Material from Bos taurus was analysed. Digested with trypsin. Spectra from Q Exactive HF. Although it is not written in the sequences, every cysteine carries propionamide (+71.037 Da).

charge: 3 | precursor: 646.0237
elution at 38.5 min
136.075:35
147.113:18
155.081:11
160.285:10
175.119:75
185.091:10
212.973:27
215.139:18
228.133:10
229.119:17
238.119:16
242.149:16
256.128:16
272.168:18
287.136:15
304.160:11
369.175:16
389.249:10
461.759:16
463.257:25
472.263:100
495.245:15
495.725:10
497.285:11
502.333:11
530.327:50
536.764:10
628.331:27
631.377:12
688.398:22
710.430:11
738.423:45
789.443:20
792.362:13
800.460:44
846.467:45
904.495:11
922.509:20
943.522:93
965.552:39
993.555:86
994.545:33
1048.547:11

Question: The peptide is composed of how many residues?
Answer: Residues: 19.

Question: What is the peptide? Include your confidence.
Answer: {"LQTRPAAPSAPGTGQ[+0.9840]LTLR": "99%"}

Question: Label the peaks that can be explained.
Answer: 155.081 = internal PG | 175.119 = y1 | 185.091 = internal PS | 215.139 = internal LT | 238.119 = internal APS-18 | 242.149 = b2 | 256.128 = internal APS | 389.249 = y3 | 461.759 = b9(2+) | 463.257 = y9-18(2+) | 472.263 = y9(2+) | 502.333 = y4 | 631.377 = y5 | 688.398 = y6 | 710.430 = a7 | 738.423 = b7 | 789.443 = y7 | 846.467 = y8 | 904.495 = b9-18 | 922.509 = b9 | 943.522 = y9 | 965.552 = a10 | 993.555 = b10

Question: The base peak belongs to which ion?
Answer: The signal at m/z 472.263 corresponds to y9(2+), namely the last 9 residues (PGTGQLTLR), charge 2+.

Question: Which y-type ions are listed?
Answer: y1, y3, y4, y5, y6, y7, y8 and y9.

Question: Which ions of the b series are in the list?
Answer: b2, b7, b9 and b10.

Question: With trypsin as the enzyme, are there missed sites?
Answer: No missed cleavages.